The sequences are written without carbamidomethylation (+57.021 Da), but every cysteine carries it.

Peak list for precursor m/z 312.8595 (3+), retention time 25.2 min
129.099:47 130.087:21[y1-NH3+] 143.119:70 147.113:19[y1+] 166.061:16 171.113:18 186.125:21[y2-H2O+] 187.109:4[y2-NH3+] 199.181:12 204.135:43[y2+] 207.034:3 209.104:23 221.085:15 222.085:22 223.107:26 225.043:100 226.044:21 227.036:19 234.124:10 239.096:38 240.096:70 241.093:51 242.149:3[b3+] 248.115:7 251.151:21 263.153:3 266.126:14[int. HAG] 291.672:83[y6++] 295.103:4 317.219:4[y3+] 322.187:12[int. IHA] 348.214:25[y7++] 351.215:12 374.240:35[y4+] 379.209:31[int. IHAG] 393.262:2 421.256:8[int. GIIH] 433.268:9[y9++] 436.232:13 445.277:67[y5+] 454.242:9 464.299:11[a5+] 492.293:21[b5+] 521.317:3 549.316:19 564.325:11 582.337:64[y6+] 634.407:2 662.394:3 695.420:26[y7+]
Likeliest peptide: AGIIHAGIGK (prob. 0.99)
Calculated monoisotopic mass: 935.5553 Da
Explained intensity: 44%
Bonds covered: 8 of 9
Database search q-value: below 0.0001
Protein match: Large ribosomal subunit protein uL1 (rplA, Q57CP5)
Position in protein: 168-177
Species: Brucella abortus
Precursor neutral mass: 935.557 Da
Order taken from the database: G2-I3

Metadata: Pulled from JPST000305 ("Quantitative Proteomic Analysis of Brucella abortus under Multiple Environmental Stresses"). organism=Brucella abortus. Recorded for this sample: strain: 104-M; material: cells. The digesting enzyme was trypsin. Data were collected on Q Exactive.